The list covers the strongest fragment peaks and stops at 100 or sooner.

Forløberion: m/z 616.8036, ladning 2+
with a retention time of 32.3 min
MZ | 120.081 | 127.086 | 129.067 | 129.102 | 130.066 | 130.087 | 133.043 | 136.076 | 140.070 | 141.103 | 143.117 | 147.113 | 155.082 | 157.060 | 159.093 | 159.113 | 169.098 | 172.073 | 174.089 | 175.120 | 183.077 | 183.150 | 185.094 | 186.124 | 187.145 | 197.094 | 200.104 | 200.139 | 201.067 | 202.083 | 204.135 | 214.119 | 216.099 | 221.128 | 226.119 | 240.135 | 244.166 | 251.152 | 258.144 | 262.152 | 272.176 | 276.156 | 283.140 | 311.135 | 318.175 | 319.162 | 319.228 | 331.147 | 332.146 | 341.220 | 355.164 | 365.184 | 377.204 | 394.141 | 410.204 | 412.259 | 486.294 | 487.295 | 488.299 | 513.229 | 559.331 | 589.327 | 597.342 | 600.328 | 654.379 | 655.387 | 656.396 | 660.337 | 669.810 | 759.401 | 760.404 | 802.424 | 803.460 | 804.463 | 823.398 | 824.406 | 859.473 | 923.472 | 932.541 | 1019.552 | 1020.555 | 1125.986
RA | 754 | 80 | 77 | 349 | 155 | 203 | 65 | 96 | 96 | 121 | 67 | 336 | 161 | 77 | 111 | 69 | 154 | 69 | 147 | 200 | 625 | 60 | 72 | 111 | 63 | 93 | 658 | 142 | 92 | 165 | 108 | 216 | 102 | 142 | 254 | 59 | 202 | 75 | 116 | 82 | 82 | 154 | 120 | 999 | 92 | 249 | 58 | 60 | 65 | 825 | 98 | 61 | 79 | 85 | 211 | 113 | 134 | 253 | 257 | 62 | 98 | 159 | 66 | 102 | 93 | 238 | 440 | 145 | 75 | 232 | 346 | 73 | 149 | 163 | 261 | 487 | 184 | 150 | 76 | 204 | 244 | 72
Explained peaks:
311.135,b3
341.220,y3
183.077,b2
129.102,y1-18
147.113,y1
823.398,y7
759.401,y7-64
410.204,b4
130.087,y1-17
244.166,y2
155.082,a2
660.337,y6
283.140,a3
412.259,y4
136.076,imm. Y
Putative peptide: [Formyl]-GPQVYTM[Oxidation]APPK [85%]; alternatively none of these [15%]
Molecular formula: C55H85N13O17S
Calculated monoisotopic mass: 1231.5907 Da
Intensity explained: 33%
Bond coverage: 8 of 10
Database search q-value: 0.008
Measured neutral mass: 1231.593 Da

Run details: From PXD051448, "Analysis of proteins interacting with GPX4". Taxonomy: Homo sapiens. Sample conditions: strain: A375; material: cell lysate; genotype: overexpression of Flag-GPX4; extract: anti-Flag immunoprecipitation. Digestion enzyme: trypsin. The peptide ions were fragmented by HCD; the mass spectrometer was LTQ Orbitrap.